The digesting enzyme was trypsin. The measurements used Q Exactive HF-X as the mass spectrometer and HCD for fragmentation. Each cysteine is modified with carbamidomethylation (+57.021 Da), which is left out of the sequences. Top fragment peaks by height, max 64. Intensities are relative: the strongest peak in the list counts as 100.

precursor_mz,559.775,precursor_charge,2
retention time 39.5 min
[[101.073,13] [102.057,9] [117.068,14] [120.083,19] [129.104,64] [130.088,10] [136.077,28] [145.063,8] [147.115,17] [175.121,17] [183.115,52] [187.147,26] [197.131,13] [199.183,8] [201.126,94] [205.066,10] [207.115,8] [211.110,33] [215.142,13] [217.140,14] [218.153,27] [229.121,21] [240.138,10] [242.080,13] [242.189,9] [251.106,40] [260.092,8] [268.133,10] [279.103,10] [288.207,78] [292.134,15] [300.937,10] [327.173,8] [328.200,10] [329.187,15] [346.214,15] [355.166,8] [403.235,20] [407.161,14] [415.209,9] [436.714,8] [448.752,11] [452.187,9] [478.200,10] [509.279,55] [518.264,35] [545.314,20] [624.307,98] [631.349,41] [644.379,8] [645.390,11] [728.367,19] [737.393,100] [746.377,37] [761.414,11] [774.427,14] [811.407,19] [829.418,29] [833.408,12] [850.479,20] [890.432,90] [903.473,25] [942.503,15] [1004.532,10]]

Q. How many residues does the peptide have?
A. It has 10 residues.

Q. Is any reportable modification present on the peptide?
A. None.

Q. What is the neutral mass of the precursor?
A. Taking the proton mass 1.00728 off the m/z and then multiplying by 2 gives 1117.535 Da.

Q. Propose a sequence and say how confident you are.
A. EVGSDLDDIR
Match confidence: high
Lower-ranked matches: -

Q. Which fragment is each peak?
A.
- 201.126: a2
- 890.432: y8
- 288.207: y2
- 631.349: y5
- 746.377: y6
- 518.264: y4
- 211.110: b2-18
- 229.121: b2
- 403.235: y3
- 728.367: y6-18
- 175.121: y1
- 242.080: int. GSD-18
- 833.408: y7
- 268.133: b3-18
- 102.057: a1
- 260.092: int. GSD
- 436.714: y8-18^2
- 355.166: b4-18

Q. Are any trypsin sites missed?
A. Count: 0.